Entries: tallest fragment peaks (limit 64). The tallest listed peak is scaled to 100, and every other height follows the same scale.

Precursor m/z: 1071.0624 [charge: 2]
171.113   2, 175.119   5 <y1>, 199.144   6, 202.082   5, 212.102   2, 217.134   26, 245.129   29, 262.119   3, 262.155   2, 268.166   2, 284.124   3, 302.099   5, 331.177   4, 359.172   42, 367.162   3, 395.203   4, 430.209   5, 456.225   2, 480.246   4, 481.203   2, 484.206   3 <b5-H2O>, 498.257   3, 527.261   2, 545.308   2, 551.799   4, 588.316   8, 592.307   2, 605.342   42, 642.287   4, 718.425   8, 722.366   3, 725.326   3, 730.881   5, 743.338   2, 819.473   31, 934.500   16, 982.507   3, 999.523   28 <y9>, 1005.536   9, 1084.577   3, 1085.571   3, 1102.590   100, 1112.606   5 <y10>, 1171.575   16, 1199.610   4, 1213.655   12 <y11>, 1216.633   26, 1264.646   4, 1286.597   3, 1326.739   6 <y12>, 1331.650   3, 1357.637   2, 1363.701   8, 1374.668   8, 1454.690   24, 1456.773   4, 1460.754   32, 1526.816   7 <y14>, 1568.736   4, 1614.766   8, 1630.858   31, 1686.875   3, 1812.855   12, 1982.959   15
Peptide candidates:
1. SLDEGIAEITIPNTNGVLER - 90%
Modified residues: none
Formula: C91H153N25O34
Share of listed intensity explained: 10%
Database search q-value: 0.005
Protein: Proprotein convertase, P (Fjoh_0798, A5FLU4)
Location: 64-83
Neutral mass: 2140.110 Da
Stretches of unproven order: S1-I6, A7-E8, P12-E19

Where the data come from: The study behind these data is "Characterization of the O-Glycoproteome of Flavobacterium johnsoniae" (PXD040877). The sample was obtained from Flavobacterium johnsoniae UW101. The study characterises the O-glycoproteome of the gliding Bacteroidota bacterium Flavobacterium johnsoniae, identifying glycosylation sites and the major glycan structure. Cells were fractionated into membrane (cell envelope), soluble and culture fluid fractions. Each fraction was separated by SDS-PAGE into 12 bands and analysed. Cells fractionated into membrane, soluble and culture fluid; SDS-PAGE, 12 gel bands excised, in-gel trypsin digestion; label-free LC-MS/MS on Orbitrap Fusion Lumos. Sample conditions: strain: UW101; extract: SDS-PAGE gel bands, trypsin digest. The proteins underwent trypsin digestion. Acquired on Orbitrap Fusion Lumos.